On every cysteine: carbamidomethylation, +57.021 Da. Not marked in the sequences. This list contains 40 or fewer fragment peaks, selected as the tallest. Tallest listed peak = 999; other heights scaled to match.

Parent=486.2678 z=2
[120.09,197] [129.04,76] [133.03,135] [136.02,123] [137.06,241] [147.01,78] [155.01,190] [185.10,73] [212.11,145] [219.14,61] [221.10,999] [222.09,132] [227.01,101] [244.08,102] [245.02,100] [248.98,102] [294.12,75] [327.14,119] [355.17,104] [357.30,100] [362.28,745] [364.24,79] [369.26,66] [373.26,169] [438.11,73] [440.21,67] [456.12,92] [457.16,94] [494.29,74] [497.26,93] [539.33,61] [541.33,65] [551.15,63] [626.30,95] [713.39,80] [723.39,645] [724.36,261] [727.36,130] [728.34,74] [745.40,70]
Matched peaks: y1 +K[+8.0142] at 155.01; y3 +TI at 369.26; y4 +Q at 497.26; y5 +E at 626.30; y6 +P at 723.39; y6²⁺ at 362.28; b2 +TF at 248.98; y1-H2O at 137.06; b4-H2O at 457.16; a2 at 221.10; imm F at 120.09; y6 13C at 724.36
Peptide: TFPEQTIK[+8.0142], firm, 99%
Elemental formula: C38[13C]6H70N8[15N]2O14
Precursor mass error: -0.5 ppm
Matched intensity: 59%
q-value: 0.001
Observed mass: 970.521 Da
Order taken from the database: T1-F2, T6-I7

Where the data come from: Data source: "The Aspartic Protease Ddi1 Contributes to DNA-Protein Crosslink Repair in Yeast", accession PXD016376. The sample was obtained from Saccharomyces cerevisiae. Proteolytic enzyme: trypsin. Instrument: Orbitrap Fusion; fragmentation: HCD. Expect fragment mass errors of up to 0.5 m/z.